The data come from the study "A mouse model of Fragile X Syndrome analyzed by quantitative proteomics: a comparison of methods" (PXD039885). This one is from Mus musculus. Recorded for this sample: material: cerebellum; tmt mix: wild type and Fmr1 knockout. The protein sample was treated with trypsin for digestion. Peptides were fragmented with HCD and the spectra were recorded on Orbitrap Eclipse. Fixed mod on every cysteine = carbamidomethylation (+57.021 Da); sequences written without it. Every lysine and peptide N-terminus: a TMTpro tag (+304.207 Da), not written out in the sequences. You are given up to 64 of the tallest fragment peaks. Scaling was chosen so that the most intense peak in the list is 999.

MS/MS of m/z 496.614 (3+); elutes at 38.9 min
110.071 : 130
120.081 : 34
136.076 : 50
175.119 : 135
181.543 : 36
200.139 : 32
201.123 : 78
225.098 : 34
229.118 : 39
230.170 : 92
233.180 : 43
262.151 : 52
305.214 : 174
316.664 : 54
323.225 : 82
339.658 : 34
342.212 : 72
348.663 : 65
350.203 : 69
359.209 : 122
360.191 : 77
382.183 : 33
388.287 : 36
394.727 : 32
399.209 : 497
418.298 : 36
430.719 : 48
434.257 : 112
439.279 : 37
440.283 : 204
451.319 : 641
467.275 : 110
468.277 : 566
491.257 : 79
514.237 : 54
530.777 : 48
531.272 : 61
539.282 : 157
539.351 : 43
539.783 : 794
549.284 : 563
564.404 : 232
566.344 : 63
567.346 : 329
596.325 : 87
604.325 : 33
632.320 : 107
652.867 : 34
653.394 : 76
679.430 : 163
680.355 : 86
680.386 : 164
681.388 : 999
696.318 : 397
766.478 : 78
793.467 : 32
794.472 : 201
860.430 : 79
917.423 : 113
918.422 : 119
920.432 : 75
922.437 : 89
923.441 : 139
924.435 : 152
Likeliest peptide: EDM(ox)IDIK
Confidence in the match: 99%
Modified residues: oxidation on M3
Matched intensity: 28%
Bonds covered: 6 of 6
Protein: Ras-related protein Rab-6A (Rab6a, P35279)
Organism: Mus musculus
Order taken from the database: none
Assigned peaks: 305.214 [intact tag], 434.257 [b1], 451.319 [y1], 531.272 [b2-H2O], 549.284 [b2], 564.404 [y2], 632.320 [b3-CH4SO], 679.430 [y3], 696.318 [b3], 860.430 [b5-CH4SO], 924.435 [b5]